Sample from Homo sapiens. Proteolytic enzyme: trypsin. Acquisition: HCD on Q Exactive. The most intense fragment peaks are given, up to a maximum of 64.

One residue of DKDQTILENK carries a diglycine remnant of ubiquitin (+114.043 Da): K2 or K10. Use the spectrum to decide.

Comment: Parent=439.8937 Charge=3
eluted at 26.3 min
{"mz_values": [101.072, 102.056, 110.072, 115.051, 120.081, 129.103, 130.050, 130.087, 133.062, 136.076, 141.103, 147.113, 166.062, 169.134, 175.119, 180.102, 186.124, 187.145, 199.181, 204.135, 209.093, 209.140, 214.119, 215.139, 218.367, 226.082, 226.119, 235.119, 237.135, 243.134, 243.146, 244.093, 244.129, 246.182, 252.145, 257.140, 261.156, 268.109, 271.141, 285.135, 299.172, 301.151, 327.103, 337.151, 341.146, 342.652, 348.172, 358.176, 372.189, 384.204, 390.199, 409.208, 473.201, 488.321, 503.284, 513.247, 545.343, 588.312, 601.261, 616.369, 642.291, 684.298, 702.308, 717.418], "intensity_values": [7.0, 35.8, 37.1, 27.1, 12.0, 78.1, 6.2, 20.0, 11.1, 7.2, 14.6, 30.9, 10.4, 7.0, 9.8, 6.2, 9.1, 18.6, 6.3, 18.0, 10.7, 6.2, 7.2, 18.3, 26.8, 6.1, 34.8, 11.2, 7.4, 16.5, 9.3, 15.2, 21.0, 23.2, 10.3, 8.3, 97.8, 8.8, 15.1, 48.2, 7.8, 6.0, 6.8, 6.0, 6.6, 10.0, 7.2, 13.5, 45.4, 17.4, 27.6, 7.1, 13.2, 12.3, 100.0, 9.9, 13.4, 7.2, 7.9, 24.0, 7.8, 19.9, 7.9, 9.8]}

There is a fit between y1 at 147.113, y3 at 390.199 and y4 at 503.284 and K2, and none between y1 at 147.113, y3 at 390.199 and y4 at 503.284 and K10. Localized to K2: DK(gg)DQTILENK.

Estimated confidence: 0.99
What each peak is:
- Imm-Q, 101.07
- Imm-E, 102.06
- y1-H2O, 129.10
- y1-NH3, 130.09
- y1, 147.11
- y2-H2O, 243.15
- y2-NH3, 244.13
- y4²⁺, 252.15
- y2, 261.16
- b2-NH3, 341.15
- b5-H2O²⁺, 342.65
- b2, 358.18
- y3-H2O, 372.19
- y3, 390.20
- b3, 473.20
- y4, 503.28
- b4, 601.26
- y5, 616.37
- b5-H2O, 684.30
- b5, 702.31
- y6, 717.42